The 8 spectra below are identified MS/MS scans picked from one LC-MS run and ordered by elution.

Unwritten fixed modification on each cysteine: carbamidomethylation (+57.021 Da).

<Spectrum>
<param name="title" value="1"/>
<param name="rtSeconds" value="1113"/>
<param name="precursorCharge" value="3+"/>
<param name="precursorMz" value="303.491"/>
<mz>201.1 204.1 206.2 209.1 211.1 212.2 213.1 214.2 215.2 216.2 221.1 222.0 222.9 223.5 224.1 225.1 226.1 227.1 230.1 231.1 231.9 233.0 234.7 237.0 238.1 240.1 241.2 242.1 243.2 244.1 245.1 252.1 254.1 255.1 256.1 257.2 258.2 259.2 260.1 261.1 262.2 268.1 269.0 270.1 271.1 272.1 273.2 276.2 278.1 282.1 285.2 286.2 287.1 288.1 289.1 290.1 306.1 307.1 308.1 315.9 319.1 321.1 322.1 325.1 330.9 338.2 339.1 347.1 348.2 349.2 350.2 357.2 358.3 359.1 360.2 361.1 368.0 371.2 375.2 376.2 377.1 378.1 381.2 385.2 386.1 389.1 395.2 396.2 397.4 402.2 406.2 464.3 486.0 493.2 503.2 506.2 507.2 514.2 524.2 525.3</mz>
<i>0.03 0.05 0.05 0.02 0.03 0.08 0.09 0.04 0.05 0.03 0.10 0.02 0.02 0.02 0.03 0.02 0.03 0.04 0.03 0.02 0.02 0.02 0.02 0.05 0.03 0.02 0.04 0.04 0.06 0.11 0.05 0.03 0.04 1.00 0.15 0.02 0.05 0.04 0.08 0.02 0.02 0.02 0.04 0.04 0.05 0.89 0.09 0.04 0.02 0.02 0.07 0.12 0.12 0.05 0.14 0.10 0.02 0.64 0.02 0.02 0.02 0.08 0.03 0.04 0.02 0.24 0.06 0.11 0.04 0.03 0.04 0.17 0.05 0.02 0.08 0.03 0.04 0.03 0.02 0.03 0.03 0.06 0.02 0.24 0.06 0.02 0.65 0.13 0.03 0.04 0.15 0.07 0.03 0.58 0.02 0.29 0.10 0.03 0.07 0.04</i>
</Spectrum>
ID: DRLEGYR
Match confidence: firm
Next best: none
Fragment assignments: [(244.1, "a2"), (255.1, "b2-NH3"), (272.1, "b2"), (286.2, "b5++"), (338.2, "y2"), (357.2, "a3"), (385.2, "b3"), (386.1, "b3 M+1"), (395.2, "y3"), (396.2, "y3 M+1")]

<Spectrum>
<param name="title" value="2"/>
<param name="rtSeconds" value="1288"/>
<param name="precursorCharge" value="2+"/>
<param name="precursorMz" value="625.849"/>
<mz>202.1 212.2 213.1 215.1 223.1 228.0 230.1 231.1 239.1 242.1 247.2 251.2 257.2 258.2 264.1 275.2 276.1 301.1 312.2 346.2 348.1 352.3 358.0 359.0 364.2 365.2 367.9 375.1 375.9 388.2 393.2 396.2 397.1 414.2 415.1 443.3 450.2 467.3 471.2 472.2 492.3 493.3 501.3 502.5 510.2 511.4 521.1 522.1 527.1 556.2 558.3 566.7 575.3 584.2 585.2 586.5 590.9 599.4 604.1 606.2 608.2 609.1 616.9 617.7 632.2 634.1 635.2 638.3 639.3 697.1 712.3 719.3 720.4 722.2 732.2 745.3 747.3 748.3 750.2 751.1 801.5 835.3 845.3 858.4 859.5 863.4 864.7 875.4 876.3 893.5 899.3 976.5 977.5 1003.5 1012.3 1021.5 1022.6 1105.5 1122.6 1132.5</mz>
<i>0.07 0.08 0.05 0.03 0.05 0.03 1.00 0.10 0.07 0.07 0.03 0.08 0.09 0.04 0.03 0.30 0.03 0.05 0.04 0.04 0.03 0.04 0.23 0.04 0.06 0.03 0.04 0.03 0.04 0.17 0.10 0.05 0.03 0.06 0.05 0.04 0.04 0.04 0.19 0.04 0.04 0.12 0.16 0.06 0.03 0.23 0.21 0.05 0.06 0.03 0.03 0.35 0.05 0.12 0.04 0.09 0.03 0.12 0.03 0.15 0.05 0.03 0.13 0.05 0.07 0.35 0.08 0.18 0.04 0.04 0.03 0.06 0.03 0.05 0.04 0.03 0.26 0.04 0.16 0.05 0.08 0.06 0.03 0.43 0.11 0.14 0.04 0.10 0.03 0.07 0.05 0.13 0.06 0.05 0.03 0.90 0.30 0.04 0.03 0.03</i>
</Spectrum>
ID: TQYGYHIIKK
Match confidence: firm
Next best: none
Fragment assignments: [(202.1, "a2"), (212.2, "b2-H2O"), (230.1, "b2"), (257.2, "y2-H2O"), (275.2, "y2"), (375.1, "b3-H2O"), (388.2, "y3"), (393.2, "b3"), (450.2, "b4"), (501.3, "y4"), (502.5, "y4 M+1"), (511.4, "y8++"), (616.9, "p-H2O++"), (638.3, "y5"), (639.3, "y5 M+1"), (732.2, "b6-H2O"), (750.2, "b6"), (751.1, "b6 M+1"), (801.5, "y6"), (845.3, "b7-H2O"), (858.4, "y7"), (859.5, "y7 M+1"), (863.4, "b7"), (976.5, "b8"), (977.5, "b8 M+1"), (1021.5, "y8"), (1022.6, "y8 M+1"), (1132.5, "y9-NH3")]

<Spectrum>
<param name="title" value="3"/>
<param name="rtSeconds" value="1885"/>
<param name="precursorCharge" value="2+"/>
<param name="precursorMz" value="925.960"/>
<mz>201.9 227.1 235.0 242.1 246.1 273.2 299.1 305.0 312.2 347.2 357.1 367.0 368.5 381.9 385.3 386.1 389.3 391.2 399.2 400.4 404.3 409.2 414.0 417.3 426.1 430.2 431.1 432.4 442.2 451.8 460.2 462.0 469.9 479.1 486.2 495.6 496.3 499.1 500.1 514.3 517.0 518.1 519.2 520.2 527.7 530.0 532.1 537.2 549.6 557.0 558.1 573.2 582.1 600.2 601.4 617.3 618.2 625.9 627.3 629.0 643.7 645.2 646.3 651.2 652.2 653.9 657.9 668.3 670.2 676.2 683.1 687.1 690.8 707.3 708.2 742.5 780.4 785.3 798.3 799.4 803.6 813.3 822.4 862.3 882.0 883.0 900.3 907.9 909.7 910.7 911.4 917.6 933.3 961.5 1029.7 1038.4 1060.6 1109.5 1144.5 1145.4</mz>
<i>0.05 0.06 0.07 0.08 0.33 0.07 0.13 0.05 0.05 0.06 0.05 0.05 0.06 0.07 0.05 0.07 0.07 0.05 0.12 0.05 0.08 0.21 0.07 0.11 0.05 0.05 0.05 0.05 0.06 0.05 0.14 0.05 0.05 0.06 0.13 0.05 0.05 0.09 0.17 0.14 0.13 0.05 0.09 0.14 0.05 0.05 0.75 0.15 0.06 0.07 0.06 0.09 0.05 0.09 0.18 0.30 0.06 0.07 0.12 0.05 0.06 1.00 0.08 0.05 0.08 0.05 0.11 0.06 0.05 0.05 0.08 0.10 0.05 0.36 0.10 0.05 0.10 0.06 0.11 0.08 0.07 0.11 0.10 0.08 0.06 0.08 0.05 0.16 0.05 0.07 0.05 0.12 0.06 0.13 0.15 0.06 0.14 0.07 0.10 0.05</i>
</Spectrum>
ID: KGSGSDIPASEDGLQYVK
Match confidence: firm
Next best: none
Fragment assignments: [(246.1, "y2"), (273.2, "b3"), (312.2, "b4-H2O"), (391.2, "y3-H2O"), (399.2, "b5-H2O"), (409.2, "y3"), (417.3, "b5"), (514.3, "b6-H2O"), (519.2, "y4-H2O"), (520.2, "y4-NH3 or y9++"), (532.1, "b6"), (537.2, "y4"), (601.4, "b13++"), (617.3, "a7"), (627.3, "b7-H2O"), (645.2, "b7"), (646.3, "b7 M+1"), (657.9, "b14++"), (707.3, "y6"), (708.2, "y6 M+1"), (742.5, "b8"), (813.3, "b9"), (822.4, "y7"), (900.3, "b10"), (1038.4, "y9"), (1109.5, "y10"), (1144.5, "b12"), (1145.4, "b12 M+1")]

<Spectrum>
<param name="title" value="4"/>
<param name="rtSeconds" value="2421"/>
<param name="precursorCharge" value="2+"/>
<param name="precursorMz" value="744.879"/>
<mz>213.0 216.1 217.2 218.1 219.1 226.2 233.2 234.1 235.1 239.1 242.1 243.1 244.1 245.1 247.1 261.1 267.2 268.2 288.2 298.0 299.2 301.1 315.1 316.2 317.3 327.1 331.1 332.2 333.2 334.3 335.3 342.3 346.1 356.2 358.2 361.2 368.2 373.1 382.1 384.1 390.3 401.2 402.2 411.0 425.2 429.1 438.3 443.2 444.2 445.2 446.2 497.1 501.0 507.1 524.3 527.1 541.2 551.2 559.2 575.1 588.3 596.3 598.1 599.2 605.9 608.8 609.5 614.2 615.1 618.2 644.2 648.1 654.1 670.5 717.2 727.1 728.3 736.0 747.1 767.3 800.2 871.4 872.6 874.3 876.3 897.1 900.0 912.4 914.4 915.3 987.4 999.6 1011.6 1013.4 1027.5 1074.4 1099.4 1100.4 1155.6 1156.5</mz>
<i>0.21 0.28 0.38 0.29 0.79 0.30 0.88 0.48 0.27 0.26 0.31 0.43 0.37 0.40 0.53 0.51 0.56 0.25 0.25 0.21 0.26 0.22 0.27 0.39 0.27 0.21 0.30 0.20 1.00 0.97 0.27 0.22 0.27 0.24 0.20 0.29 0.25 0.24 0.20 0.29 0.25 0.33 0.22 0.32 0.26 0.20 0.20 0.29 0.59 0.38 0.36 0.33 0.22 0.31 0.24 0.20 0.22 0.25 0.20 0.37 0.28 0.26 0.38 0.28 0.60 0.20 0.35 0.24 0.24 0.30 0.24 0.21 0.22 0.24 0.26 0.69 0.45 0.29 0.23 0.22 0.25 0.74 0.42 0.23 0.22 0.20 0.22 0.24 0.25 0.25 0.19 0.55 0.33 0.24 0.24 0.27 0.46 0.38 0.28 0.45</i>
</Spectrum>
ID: FVNEGAYVYITGR
Match confidence: firm
Next best: none
Fragment assignments: [(219.1, "a2"), (247.1, "b2"), (333.2, "y3 or a3"), (361.2, "b3"), (618.2, "b6"), (736.0, "p-H2O++"), (871.4, "y7"), (872.6, "y7 M+1"), (999.6, "y9"), (1156.5, "b10")]

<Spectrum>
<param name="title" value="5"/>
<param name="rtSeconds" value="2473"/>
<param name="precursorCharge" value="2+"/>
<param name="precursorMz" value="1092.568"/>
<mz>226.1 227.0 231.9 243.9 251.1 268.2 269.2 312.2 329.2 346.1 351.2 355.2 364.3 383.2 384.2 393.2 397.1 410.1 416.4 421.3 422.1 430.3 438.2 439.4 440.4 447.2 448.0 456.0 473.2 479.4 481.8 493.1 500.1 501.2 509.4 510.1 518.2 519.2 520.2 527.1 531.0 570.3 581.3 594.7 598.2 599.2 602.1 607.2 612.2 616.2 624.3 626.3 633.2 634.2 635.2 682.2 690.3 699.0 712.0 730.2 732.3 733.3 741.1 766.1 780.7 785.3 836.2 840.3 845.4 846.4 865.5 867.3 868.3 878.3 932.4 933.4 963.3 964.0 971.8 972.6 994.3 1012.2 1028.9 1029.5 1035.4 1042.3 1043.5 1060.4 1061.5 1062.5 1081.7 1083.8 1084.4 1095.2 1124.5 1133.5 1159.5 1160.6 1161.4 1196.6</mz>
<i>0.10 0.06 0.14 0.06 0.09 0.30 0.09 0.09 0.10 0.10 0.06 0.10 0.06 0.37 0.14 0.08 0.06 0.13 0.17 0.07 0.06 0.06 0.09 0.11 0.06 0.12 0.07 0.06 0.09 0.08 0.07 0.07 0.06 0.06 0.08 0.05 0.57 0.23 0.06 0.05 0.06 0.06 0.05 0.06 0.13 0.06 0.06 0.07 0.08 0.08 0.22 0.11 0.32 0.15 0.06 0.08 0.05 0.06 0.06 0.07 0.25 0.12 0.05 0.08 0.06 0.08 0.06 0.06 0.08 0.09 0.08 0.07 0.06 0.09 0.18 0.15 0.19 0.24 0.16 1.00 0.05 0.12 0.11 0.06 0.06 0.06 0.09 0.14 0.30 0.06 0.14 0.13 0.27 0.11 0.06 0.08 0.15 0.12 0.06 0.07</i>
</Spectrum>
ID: KLPVADGGEGTVQSLVDATNGR
Match confidence: firm
Next best: none
Fragment assignments: [(346.1, "y3"), (421.3, "b4-NH3"), (438.2, "b4"), (447.2, "y4"), (500.1, "y5-H2O"), (509.4, "b5"), (518.2, "y5"), (519.2, "y5 M+1"), (616.2, "y6-NH3"), (624.3, "b6"), (633.2, "y6"), (634.2, "y6 M+1"), (732.3, "y7"), (733.3, "y7 M+1"), (845.4, "y8"), (932.4, "y9"), (1043.5, "y10-NH3"), (1060.4, "y10"), (1124.5, "b12"), (1159.5, "y11"), (1160.6, "y11 M+1")]

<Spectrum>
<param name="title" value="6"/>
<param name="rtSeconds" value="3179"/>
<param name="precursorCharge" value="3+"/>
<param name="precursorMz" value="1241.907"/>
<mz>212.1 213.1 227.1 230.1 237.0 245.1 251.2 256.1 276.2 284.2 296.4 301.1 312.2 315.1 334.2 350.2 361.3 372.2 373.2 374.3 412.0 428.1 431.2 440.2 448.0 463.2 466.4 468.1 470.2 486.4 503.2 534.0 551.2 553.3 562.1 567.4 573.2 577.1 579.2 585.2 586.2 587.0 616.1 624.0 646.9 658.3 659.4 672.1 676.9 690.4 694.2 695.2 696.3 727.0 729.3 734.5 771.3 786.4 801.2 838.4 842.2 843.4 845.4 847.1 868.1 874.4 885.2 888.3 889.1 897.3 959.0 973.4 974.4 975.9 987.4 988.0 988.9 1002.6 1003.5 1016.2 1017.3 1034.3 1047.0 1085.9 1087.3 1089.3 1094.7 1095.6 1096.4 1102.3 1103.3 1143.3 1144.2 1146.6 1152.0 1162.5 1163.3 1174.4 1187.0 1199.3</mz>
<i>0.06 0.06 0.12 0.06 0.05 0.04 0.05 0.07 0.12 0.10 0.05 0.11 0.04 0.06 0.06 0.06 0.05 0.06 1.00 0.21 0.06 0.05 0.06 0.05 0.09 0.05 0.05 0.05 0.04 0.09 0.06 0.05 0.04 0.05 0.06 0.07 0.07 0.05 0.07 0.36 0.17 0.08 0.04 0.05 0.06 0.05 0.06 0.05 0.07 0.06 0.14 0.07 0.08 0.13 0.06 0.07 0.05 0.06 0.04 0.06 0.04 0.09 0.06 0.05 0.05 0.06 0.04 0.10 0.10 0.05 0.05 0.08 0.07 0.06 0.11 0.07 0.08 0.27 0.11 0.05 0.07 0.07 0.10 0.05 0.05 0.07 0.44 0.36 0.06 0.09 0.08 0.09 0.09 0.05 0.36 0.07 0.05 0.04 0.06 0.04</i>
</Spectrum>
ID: FGENMDGPWQM(ox)INPSPDVQLHVIDVSSEPDPEK
Match confidence: firm
Next best: none
Fragment assignments: [(276.2, "y2"), (334.2, "b3"), (373.2, "y3"), (374.3, "y3 M+1"), (448.0, "b4"), (470.2, "y4-H2O"), (579.2, "b5"), (585.2, "y5"), (586.2, "y5 M+1"), (694.2, "b6"), (695.2, "b6 M+1"), (696.3, "y6-H2O"), (801.2, "y7"), (888.3, "y8"), (987.4, "y9"), (1002.6, "y18++"), (1034.3, "b9"), (1094.7, "y20++"), (1102.3, "y10"), (1152.0, "y21++"), (1162.5, "b10"), (1163.3, "b10 M+1")]

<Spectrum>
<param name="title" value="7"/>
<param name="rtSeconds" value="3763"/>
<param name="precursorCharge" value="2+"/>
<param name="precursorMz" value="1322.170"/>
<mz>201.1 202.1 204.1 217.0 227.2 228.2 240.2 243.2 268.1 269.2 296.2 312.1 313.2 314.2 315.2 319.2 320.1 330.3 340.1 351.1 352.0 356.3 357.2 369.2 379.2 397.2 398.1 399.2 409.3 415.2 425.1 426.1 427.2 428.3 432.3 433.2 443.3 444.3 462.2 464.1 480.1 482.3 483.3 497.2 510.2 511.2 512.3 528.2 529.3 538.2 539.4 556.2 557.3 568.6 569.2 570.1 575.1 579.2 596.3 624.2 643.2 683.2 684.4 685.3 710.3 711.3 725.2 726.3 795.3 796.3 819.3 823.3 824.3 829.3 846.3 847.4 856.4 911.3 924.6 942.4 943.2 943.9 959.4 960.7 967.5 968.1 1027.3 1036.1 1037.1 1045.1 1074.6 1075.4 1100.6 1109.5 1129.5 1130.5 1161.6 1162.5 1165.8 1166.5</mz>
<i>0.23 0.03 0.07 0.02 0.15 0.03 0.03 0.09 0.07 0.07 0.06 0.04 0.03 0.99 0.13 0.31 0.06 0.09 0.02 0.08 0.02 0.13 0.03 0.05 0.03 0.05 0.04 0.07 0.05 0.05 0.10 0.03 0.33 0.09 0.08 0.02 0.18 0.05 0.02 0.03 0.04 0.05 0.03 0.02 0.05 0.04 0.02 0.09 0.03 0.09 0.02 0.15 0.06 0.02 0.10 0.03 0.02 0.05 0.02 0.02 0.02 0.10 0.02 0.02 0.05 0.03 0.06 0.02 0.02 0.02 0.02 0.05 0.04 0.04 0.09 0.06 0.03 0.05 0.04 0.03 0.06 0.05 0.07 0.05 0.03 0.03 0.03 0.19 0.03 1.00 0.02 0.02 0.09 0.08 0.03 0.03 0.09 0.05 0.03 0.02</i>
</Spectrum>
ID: SIIIEPGITLNEMASDIYNHIDGK
Match confidence: firm
Next best: none
Fragment assignments: [(201.1, "b2"), (204.1, "y2"), (296.2, "b3-H2O"), (314.2, "b3"), (319.2, "y3"), (399.2, "a4"), (409.3, "b4-H2O"), (415.2, "y4-NH3"), (427.2, "b4"), (428.3, "b4 M+1"), (432.3, "y4"), (433.2, "y4 M+1"), (528.2, "a5"), (538.2, "b5-H2O"), (556.2, "b5"), (557.3, "b5 M+1"), (569.2, "y5"), (570.1, "y5 M+1"), (683.2, "y6"), (684.4, "y6 M+1"), (710.3, "b7"), (711.3, "b7 M+1"), (846.3, "y7"), (847.4, "y7 M+1"), (924.6, "b9"), (942.4, "y8-NH3"), (959.4, "y8"), (1074.6, "y9"), (1075.4, "y9 M+1"), (1109.5, "y20++"), (1161.6, "y10"), (1162.5, "y10 M+1")]

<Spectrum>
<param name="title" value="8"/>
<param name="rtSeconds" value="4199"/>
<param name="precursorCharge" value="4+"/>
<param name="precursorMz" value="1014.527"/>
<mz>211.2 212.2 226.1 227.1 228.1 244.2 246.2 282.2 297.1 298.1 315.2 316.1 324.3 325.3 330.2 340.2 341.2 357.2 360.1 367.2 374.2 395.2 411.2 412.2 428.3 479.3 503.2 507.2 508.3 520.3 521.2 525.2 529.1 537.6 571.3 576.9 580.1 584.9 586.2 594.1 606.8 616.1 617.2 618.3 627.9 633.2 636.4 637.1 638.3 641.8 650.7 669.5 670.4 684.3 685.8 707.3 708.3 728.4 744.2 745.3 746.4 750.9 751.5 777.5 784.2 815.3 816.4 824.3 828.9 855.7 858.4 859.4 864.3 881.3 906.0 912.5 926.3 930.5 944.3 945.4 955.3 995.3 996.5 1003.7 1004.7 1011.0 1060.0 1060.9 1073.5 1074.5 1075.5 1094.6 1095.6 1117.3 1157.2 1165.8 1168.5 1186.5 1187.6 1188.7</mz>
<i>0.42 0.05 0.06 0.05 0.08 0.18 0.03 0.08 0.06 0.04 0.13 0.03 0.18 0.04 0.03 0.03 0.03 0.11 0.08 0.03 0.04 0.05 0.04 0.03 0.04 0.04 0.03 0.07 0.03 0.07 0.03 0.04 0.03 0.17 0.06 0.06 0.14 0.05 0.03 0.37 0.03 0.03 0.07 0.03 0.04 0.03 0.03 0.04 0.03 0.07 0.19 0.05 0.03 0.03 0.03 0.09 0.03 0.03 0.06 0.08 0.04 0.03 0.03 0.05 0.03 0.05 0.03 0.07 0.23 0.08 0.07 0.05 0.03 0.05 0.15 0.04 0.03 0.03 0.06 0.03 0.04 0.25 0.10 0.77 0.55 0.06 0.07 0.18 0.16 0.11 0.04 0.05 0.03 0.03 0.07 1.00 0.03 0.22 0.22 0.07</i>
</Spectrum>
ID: FSLMHQAEELLINEAPIIPVYFYNQVHLQNEQVK
Match confidence: firm
Next best: none
Fragment assignments: [(228.1, "y2-H2O"), (246.2, "y2"), (357.2, "y3-NH3"), (374.2, "y3"), (479.3, "b4"), (503.2, "y4"), (537.6, "b9++"), (594.1, "b10++"), (616.1, "b5"), (650.7, "b11++"), (707.3, "y17+++ or b12++"), (745.3, "y6"), (746.4, "y6 M+1"), (815.3, "b7"), (816.4, "b7 M+1"), (828.9, "b14++"), (858.4, "y7"), (859.4, "y7 M+1"), (944.3, "b8"), (945.4, "b8 M+1"), (995.3, "y8"), (996.5, "y8 M+1"), (1003.7, "y16++"), (1073.5, "b9"), (1074.5, "b9 M+1"), (1094.6, "y9"), (1095.6, "y9 M+1"), (1186.5, "b10")]

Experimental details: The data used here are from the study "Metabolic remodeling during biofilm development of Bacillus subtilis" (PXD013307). organism=Bacillus subtilis subsp. subtilis NCIB 3610 = ATCC 6051 = DSM 10. Experimental condition: strain: NCIB 3610; material: pellicle biofilm cells; time: 28 h. Digestion: trypsin. Fragmented by HCD. Fragment masses are of low resolution, good to about 0.5 m/z.